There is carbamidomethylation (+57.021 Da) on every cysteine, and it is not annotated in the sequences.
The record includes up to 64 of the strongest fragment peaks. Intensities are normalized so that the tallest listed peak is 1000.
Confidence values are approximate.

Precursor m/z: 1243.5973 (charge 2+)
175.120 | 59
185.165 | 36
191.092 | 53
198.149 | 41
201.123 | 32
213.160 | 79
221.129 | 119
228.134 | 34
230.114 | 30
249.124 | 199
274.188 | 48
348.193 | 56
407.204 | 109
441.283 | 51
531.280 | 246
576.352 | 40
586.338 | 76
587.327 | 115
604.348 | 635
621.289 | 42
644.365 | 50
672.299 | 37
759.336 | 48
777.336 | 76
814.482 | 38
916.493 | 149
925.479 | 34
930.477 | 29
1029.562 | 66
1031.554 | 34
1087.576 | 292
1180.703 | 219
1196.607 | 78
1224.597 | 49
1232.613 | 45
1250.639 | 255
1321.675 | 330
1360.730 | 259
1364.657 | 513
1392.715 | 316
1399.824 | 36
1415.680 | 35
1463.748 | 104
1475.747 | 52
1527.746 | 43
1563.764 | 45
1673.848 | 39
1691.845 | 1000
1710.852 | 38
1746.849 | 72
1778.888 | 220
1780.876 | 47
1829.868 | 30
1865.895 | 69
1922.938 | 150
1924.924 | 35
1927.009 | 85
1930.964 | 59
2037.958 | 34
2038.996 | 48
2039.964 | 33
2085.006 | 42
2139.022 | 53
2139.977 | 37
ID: TFVTDGSSPMAAAYGSERPALGTLS 99%
Modified residues: none
Chemical formula: C107H168N28O38S
Calculated mass: 2485.1795 Da
Precursor mass error: +0.2 ppm
Source protein: Calerythrin (SRIMR7_39055, A0ABY3ZEB1)
Organism: Streptomyces rimosus
Precursor neutral mass: 2485.180 Da
Order not shown by the fragments: T1-F2, P9-M10, G15-E17, R18-S25
Fragment matches: 201.123 = y2-H2O; 221.129 = a2; 249.124 = b2; 348.193 = b3; 621.289 = b6; 777.336 = b8-H2O; 814.482 = y8; 1087.576 = y11; 1250.639 = y12; 1321.675 = y13; 1392.715 = y14; 1463.748 = y15; 1673.848 = y17-H2O; 1691.845 = y17; 1778.888 = y18; 1865.895 = y19; 1922.938 = y20; 2037.958 = y21; 2139.022 = y22

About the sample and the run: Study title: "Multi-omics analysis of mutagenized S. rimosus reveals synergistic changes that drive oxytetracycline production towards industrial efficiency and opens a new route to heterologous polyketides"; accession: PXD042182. Sample species: Streptomyces rimosus subsp. rimosus. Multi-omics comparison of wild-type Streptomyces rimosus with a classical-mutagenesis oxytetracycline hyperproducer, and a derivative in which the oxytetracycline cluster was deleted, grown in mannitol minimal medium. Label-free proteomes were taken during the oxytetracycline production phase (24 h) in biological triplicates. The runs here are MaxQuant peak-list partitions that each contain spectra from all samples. Recorded for this sample: material: cells. The enzyme used for digestion was trypsin. Measurements were performed with Q Exactive HF as the instrument. The peak lists were processed by MaxQuant, which moves fragments of known charge to their 1+ m/z.